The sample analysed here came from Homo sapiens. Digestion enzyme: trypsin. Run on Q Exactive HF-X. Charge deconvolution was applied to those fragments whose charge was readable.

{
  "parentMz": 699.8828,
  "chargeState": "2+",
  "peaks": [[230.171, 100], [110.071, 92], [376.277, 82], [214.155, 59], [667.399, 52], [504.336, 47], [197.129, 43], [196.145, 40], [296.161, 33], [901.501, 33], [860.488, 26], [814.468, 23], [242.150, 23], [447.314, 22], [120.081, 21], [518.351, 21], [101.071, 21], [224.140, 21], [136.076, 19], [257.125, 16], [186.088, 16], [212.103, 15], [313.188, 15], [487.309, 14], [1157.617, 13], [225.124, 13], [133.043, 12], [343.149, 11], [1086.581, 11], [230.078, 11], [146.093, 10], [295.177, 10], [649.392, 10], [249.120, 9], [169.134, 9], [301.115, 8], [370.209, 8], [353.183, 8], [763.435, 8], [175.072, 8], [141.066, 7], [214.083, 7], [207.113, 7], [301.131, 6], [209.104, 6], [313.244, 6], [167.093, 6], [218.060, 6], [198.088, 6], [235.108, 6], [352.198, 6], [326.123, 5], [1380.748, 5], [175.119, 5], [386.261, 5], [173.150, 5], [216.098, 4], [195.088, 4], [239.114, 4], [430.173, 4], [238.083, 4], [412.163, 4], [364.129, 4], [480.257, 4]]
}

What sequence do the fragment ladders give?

The neutral mass is 1397.751 Da for the 2+ precursor at m/z 699.8828.

We read the y series from the C-terminus, starting from water plus a proton (19.018):
y1 376.277: +357.259 = K(+229.16)
y2 504.336: +128.059 = Q
y3 667.399: +163.063 = Y
y4 814.468: +147.069 = F
y5 901.501: +87.033 = S
y7 1086.581: +185.080 = tentatively A + N, or G + Q, order unknown
y8 1157.617: +71.036 = A
From the last y ion to the whole peptide (MH+): 241.14 = tentatively L/I + Q, order unknown

From the N-terminus, the b series, with one proton (1.007) as its origin:
b2 242.150: +241.143 = tentatively L/I + Q, order unknown
b3 313.188: +71.038 = A
b4 370.209: +57.021 = G

From b 370.209, y 901.501 and the neutral mass: 128.06 = Q

These singly charged ions give only part of the sequence: {241.143}AGQSFYQK[+229.1629].

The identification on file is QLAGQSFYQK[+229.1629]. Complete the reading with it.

241.143 Da is QL, whose residues add up to 241.143.
Whole peptide: calculated 1397.751 Da, measured 1397.751.

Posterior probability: 0.99
Interpreted peaks: 101.071 is a(1), 120.081 is F immonium, 136.076 is Y immonium, 186.088 is int. GQ, 198.088 is int. QS-H2O, 207.113 is int. SF-CO, 214.155 is a(2), 216.098 is int. QS, 224.140 is b(2)-H2O, 225.124 is b(2)-NH3, 230.171 is tag ion, 235.108 is int. SF, 242.150 is b(2), 257.125 is int. AGQ, 295.177 is b(3)-H2O, 296.161 is b(3)-NH3, 313.188 is b(3), 352.198 is b(4)-H2O, 353.183 is b(4)-NH3, 370.209 is b(4), 376.277 is y(1), 480.257 is b(5)-H2O, 487.309 is y(2)-NH3, 504.336 is y(2), 649.392 is y(3)-H2O, 667.399 is y(3), 814.468 is y(4), 901.501 is y(5), 1086.581 is y(7), 1157.617 is y(8)